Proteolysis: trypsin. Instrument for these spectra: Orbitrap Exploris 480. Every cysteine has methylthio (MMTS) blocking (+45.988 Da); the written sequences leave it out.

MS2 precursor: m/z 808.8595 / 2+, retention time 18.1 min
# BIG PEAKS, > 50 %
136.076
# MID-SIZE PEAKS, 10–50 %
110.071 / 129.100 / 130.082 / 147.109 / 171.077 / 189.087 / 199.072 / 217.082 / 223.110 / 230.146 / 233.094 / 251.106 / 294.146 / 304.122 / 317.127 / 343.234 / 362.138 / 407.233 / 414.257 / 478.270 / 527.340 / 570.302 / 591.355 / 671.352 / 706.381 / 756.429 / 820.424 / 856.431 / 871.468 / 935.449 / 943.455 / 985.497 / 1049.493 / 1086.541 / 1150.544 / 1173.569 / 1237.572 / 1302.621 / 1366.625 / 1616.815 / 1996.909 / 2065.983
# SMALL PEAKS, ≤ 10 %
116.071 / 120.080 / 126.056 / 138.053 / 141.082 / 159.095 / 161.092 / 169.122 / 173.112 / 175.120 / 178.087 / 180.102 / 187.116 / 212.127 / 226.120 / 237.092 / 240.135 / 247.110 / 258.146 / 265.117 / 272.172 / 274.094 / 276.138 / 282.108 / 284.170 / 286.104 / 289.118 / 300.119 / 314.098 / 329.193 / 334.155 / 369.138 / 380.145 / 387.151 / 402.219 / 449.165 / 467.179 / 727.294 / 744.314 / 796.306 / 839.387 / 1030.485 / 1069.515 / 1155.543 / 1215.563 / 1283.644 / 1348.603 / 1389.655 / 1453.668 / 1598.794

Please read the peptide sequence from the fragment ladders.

Precursor m/z = 808.8595, charge = 2+, neutral mass = 1615.704 Da.

With water plus a proton (19.018) as the starting point, the y ladder from the C-terminus reads:
y2 294.146: +275.128 = a gap that may be F + Q, or K + M(+15.99) (this step gives no order)
y3 407.233: +113.087 = L/I
y4 478.270: +71.037 = A
y5 591.355: +113.085 = L/I
y6 706.381: +115.026 = D
y7 820.424: +114.043 = N
y8 935.449: +115.025 = D
y9 1049.493: +114.044 = N
y10 1150.544: +101.051 = T
y11 1237.572: +87.028 = S
y12 1366.625: +129.053 = E
Last y ion to whole peptide (MH+): 250.09 = a gap that may be S + Y (this step gives no order)

b series from the N-terminal end, starting value H+ (1.007):
b2 251.106: +250.099 = a gap that may be S + Y (this step gives no order)
b3 380.145: +129.039 = E
b4 467.179: +87.034 = S

Result: [250.099]ESTNDNDLAL[275.128], incomplete where a mass is shown. L stands for leucine or isoleucine, which have the same mass.

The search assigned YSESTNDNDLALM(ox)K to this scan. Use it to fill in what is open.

250.099: YS, 250.095 by calculation
275.128: M(ox)K, 275.130 by calculation
Total: 1615.704 Da calculated, 1615.704 Da from the precursor.

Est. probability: 99%
Fragment assignments: 294.146 -> y2; 407.233 -> y3; 478.270 -> y4; 591.355 -> y5; 706.381 -> y6; 820.424 -> y7; 935.449 -> y8; 1049.493 -> y9; 1150.544 -> y10; 1237.572 -> y11; 1366.625 -> y12; 251.106 -> b2; 380.145 -> b3; 467.179 -> b4; 276.138 -> y2-H2O; 343.234 -> y3-CH4SO; 756.429 -> y7-CH4SO; 985.497 -> y9-CH4SO; 1086.541 -> y10-CH4SO; 1173.569 -> y11-CH4SO; 1302.621 -> y12-CH4SO; 1348.603 -> y12-H2O; 1389.655 -> y13-CH4SO; 233.094 -> b2-H2O; 362.138 -> b3-H2O; 449.165 -> b4-H2O; 223.110 -> a2; 161.092 -> int ST-CO; 171.077 -> int ST-H2O; 189.087 -> int ST; 199.072 -> int SE-H2O; 217.082 -> int SE; 136.076 -> imm Y